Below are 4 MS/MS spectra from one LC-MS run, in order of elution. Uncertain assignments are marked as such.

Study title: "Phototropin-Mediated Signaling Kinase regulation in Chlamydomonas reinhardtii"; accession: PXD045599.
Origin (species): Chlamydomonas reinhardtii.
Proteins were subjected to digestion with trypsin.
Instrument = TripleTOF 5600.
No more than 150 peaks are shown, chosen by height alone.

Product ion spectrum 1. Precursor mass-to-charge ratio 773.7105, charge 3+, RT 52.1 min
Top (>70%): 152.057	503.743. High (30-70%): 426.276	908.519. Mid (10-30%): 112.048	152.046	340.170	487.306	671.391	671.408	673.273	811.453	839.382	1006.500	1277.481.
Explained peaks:
m/z 426.28: b4
m/z 487.31: y4
m/z 503.74: y9++
m/z 671.39: y6
m/z 811.45: y8-H3PO4
Candidate peptides:
#1 LLAQQSGGGGNDAGSPAS(ph)PSLAQR (confidence 55%)

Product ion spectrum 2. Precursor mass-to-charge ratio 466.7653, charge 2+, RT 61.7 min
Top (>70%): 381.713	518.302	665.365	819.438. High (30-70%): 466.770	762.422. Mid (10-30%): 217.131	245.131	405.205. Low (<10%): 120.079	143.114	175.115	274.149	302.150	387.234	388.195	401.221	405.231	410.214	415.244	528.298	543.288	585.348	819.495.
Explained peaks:
m/z 120.08: immonium F
m/z 175.12: y1
m/z 245.13: internal PF
m/z 302.15: internal GPF
m/z 381.71: y6++
m/z 401.22: y7-H2O++
m/z 405.21: y3
m/z 410.21: y7++
m/z 518.30: y4
m/z 665.37: y5
m/z 762.42: y6
m/z 819.44: y7
Candidate peptides:
#1 IGPFITER (confidence 90%)

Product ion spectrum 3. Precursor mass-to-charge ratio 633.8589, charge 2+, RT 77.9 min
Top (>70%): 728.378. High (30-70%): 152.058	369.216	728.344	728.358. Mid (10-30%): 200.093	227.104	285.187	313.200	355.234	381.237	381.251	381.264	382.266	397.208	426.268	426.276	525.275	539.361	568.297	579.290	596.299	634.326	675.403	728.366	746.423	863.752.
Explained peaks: no ion series assigned
Candidate peptides: none found

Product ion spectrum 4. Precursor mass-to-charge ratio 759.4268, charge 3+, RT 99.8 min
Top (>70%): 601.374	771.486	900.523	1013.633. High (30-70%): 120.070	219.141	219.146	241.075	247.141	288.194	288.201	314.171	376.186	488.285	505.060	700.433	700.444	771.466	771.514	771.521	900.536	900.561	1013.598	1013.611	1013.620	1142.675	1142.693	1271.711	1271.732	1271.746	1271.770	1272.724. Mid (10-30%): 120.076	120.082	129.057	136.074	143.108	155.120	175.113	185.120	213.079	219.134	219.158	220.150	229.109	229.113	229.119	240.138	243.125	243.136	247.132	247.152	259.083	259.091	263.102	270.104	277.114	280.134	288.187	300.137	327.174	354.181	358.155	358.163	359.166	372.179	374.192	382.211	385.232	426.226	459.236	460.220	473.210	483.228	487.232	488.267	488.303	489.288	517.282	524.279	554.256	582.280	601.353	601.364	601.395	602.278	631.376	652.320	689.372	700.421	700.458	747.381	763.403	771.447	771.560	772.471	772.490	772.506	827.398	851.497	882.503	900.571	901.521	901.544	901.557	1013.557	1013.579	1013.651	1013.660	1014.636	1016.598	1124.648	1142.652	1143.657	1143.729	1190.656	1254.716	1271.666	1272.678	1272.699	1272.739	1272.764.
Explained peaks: no ion series assigned
Candidate peptides: unidentified